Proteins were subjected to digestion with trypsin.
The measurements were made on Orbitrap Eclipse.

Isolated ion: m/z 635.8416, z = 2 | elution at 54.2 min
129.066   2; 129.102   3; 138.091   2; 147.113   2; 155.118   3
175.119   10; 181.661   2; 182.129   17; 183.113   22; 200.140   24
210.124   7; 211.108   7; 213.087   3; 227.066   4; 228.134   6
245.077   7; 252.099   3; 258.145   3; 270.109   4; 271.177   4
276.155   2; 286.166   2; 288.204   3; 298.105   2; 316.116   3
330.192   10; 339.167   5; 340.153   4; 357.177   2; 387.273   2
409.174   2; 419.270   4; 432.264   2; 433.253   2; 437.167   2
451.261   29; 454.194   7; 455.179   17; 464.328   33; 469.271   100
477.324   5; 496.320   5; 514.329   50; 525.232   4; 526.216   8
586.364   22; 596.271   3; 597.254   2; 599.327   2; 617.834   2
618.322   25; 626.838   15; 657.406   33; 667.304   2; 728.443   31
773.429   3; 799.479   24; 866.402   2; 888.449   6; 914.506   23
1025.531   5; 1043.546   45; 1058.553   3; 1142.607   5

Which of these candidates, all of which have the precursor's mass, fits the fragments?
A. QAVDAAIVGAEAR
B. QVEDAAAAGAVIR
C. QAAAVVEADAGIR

B, sequence QVEDAAAAGAVIR. The b and y ions that match come to 3 for A, 12 for B and 3 for C.

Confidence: almost certain
Marked peaks: internal AG (129.07) | y1 (175.12) | a2 (200.14) | b2-H2O (210.12) | b2-NH3 (211.11) | internal ED-H2O (227.07) | b2 (228.13) | internal ED (245.08) | y2-NH3 (271.18) | y2 (288.20) | internal EDA-H2O (298.11) | internal EDA (316.12) | b3-H2O (339.17) | b3-NH3 (340.15) | b3 (357.18) | y3 (387.27) | b4-H2O (454.19) | b4-NH3 (455.18) | b5-H2O (525.23) | b5-NH3 (526.22) | y6 (586.36) | b6-H2O (596.27) | b6-NH3 (597.25) | parent-H2O++ (626.84) | y7 (657.41) | b7-H2O (667.30) | y8 (728.44) | y9 (799.48) | b10-H2O (866.40) | y10 (914.51) | y11-H2O (1025.53) | y11 (1043.55) | y12 (1142.61)